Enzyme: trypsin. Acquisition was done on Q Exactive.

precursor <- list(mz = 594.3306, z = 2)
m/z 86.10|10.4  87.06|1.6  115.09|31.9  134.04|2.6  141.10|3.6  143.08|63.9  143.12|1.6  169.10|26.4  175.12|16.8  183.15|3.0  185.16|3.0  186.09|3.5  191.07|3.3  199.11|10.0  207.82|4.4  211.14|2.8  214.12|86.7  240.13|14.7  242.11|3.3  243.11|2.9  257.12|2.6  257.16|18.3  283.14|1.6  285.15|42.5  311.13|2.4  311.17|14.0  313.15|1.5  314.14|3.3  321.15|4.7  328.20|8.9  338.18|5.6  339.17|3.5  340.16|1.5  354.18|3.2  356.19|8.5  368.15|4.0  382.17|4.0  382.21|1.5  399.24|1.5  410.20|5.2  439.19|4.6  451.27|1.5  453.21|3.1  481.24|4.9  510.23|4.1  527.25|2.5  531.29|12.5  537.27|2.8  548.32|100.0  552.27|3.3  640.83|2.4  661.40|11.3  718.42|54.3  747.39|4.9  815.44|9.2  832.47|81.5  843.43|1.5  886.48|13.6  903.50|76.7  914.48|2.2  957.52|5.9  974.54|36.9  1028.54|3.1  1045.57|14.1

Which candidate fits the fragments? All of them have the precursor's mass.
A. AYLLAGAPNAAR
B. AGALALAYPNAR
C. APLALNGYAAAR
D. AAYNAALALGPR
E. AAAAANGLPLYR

Candidate E.

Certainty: near certain
Matched peaks:
m/z 86.10: immonium L/I
m/z 87.06: immonium N
m/z 115.09: a2
m/z 143.08: b2
m/z 175.12: y1
m/z 183.15: int LP-28
m/z 186.09: int AN
m/z 211.14: int LP
m/z 214.12: b3
m/z 243.11: int ANG
m/z 257.12: int AAN
m/z 257.16: a4
m/z 285.15: b4
m/z 314.14: int AANG
m/z 321.15: y2-17
m/z 328.20: a5
m/z 338.18: y2
m/z 356.19: b5
m/z 451.27: y3
m/z 453.21: b6-17
m/z 510.23: b7-17
m/z 527.25: b7
m/z 531.29: y4-17
m/z 548.32: y4
m/z 661.40: y5
m/z 718.42: y6
m/z 815.44: y7-17
m/z 832.47: y7
m/z 886.48: y8-17
m/z 903.50: y8
m/z 957.52: y9-17
m/z 974.54: y9
m/z 1028.54: y10-17
m/z 1045.57: y10